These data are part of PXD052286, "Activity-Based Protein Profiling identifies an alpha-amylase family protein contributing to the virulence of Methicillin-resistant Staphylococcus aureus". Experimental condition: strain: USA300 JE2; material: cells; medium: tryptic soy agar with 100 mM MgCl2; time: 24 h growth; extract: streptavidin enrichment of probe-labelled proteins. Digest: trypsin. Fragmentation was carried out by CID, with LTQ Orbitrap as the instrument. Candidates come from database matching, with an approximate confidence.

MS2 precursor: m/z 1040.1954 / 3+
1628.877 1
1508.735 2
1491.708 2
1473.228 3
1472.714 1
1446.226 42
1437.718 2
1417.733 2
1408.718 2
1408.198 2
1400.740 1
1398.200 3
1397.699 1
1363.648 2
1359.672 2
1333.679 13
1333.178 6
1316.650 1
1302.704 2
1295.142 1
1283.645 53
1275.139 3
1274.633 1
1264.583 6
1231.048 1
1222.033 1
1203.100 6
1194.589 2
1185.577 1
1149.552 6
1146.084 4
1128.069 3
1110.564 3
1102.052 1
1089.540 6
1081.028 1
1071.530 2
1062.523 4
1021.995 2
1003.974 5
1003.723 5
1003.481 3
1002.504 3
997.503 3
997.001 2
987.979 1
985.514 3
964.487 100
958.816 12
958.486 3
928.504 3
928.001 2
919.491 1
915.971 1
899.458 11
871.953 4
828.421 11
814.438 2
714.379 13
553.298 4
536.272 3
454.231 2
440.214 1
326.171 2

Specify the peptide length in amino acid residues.
28 residues long.

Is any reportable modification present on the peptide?
No.

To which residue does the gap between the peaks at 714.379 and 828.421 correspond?
The gap is 114.042, which matches asparagine (N), residue mass 114.043.

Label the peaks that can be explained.
714.379 -> y6, 828.421 -> y7, 899.458 -> y8, 1062.523 -> y9, 1149.552 -> y10, 1264.583 -> y11, 1363.648 -> y12, 1491.708 -> y13, 1021.995 -> y18 2+, 1071.530 -> y19 2+, 1128.069 -> y20 2+, 1185.577 -> y21 2+, 1283.645 -> y23 2+, 1333.178 -> y24 2+, 1397.699 -> y25 2+, 1446.226 -> y26 2+, 964.487 -> y26 3+, 1002.504 -> y27 3+, 454.231 -> b4, 553.298 -> b5, 814.438 -> b15 2+, 928.001 -> b17 2+, 985.514 -> b18 2+, 1110.564 -> b20 2+, 1146.084 -> b21 2+, 1203.100 -> b22 2+, 1274.633 -> y23-H2O 2+, 1275.139 -> y23-NH3 2+, 1437.718 -> y26-NH3 2+, 536.272 -> b5-NH3, 919.491 -> b17-NH3 2+, 1102.052 -> b20-NH3 2+, 1194.589 -> b22-NH3 2+, 326.171 -> int PEV, 440.214 -> int NPEV, 928.504 -> b17 2+ isotope, 1333.679 -> y24 2+ isotope, 1398.200 -> y25 2+ isotope

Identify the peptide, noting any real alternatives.
INPEVPVDLVIDHSVQVDSYANPEALER (near certain, 99%)